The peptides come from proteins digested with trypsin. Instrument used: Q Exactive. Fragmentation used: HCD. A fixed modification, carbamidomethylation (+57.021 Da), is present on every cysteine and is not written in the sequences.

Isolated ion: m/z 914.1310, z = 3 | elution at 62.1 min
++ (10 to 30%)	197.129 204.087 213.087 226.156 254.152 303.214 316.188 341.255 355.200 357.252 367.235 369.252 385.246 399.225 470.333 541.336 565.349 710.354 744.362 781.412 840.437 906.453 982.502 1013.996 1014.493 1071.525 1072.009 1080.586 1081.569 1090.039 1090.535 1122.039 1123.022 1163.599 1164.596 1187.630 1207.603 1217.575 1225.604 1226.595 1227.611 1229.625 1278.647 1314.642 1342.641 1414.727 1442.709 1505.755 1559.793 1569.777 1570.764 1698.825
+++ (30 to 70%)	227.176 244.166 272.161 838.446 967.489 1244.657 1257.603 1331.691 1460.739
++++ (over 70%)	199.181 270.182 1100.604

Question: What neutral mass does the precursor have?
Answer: 2739.371 Da [(m/z − 1.00728) × 3].

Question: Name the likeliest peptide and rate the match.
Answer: ILTGLTDSQLENLDM[Oxidation]IEGSEYVRK
Chance of being right: 0.99

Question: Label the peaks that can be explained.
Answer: a2 = 199.18 | b2 = 227.18 | internal-LTG-H2O = 254.15 | internal-LTG = 272.16 | y2 = 303.21 | b4-H2O = 367.24 | b4 = 385.25 | y4 = 565.35 | y6 = 781.41 | y7 = 838.45 | y15++ = 906.45 | y8 = 967.49 | y17++ = 1014.00 | y17++ M+1 = 1014.49 | y18++ = 1071.53 | y9 = 1080.59 | y19-CH4SO++ = 1090.04 | y19-CH4SO++ M+1 = 1090.54 | y19++ = 1122.04 | y22-CH4SO++ = 1225.60 | y10 = 1227.61 | y22++ = 1257.60 | y11-CH4SO = 1278.65 | y11 = 1342.64 | y13 = 1569.78 | y14 = 1698.83
Further peaks fit a co-eluting peptide: GVLVESGSPEEFQLLPK [z=2] - y2 = 244.17 | b3 = 270.18 | y3 = 357.25 | b4 = 369.25 | y4 = 470.33 | y9 = 1100.60 | y10 = 1187.63 | y11 = 1244.66 | y12 = 1331.69 | y13 = 1460.74 | y14 = 1559.79